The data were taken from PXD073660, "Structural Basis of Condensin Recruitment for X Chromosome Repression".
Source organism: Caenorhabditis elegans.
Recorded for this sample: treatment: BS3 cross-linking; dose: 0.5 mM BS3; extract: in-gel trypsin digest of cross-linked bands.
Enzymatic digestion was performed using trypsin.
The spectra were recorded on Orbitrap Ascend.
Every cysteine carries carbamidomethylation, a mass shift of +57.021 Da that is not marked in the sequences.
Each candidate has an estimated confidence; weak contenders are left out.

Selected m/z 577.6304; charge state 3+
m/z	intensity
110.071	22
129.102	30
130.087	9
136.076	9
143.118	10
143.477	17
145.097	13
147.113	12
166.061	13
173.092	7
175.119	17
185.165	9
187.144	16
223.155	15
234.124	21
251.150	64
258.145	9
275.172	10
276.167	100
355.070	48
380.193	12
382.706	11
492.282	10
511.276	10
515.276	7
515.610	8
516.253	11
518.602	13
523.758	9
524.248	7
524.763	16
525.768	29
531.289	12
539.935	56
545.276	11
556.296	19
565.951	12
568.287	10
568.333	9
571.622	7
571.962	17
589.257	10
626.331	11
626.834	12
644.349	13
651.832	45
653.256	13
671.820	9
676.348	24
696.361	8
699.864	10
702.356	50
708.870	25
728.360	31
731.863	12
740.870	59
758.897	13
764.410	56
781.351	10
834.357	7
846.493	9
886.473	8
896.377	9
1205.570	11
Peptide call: LHESITK(fo)LKDM(ox)DTR [70%]
Neutral mass: 1729.869 Da
Fragment ions:
110.071	22	imm. H
129.102	30	unassigned
130.087	9	unassigned
136.076	9	unassigned
143.118	10	unassigned
143.477	17	unassigned
145.097	13	unassigned
147.113	12	unassigned
166.061	13	unassigned
173.092	7	unassigned
175.119	17	y1+
185.165	9	unassigned
187.144	16	unassigned
223.155	15	a2+
234.124	21	unassigned
251.150	64	b2+
258.145	9	unassigned
275.172	10	unassigned
276.167	100	y2+
355.070	48	unassigned
380.193	12	b3+
382.706	11	unassigned
492.282	10	unassigned
511.276	10	unassigned
515.276	7	unassigned
515.610	8	unassigned
516.253	11	unassigned
518.602	13	unassigned
523.758	9	unassigned
524.248	7	unassigned
524.763	16	unassigned
525.768	29	y8++
531.289	12	unassigned
539.935	56	y13+++
545.276	11	unassigned
556.296	19	parent-CH4SO+++
565.951	12	unassigned
568.287	10	unassigned
568.333	9	unassigned
571.622	7	parent-H2O+++
571.962	17	unassigned
589.257	10	y5-CH4SO+
626.331	11	unassigned
626.834	12	unassigned
644.349	13	y11-CH4SO++
651.832	45	unassigned
653.256	13	y5+
671.820	9	unassigned
676.348	24	y11++
696.361	8	unassigned
699.864	10	unassigned
702.356	50	unassigned
708.870	25	y12-CH4SO++
728.360	31	b12++
731.863	12	y12-H2O++
740.870	59	y12++
758.897	13	unassigned
764.410	56	unassigned
781.351	10	y6+
834.357	7	unassigned
846.493	9	unassigned
886.473	8	unassigned
896.377	9	unassigned
1205.570	11	unassigned